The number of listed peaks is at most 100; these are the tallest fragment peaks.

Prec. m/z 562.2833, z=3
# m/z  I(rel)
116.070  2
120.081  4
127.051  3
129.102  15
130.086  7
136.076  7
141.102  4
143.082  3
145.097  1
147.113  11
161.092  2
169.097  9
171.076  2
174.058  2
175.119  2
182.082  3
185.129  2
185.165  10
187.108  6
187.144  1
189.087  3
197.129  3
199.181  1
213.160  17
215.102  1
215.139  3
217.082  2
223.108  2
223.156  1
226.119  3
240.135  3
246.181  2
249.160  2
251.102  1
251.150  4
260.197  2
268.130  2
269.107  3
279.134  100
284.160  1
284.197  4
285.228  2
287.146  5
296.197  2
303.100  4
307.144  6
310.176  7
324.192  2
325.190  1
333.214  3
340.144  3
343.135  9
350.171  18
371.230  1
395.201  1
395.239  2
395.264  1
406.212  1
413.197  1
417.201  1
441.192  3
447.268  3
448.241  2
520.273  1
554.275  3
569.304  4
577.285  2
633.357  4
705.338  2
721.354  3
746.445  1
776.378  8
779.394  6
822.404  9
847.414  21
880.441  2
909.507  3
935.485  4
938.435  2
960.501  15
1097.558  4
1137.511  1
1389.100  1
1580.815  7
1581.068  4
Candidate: NGLTAMHLAAQEDSVK [0.99]
PTMs: none
Theoretical neutral mass: 1683.8250 Da
Precursor error: +1.8 ppm
Explained intensity: 21%
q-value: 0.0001
Precursor neutral mass: 1683.828 Da
Peak assignments:
y1-H2O 129.102
y1-NH3 130.086
y1 147.113
y2 246.181
b3-NH3 268.130
y3 333.214
y4 448.241
y5 577.285
y6 705.338
y7 776.378
y8 847.414
y9 960.501
y10 1097.558
Probable second peptide in the scan: STLTDSLVC[+57.0215]K, charge 2, m/z 562.29; its peaks: b2 189.087, y2 307.144, y3 406.212, y6 721.354, y7 822.404, y8 935.485

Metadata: Source species: Schistosoma mansoni. Conditions of this sample: material: esophageal fragment; time: adult, 45 days after mouse infection. The protease used was trypsin.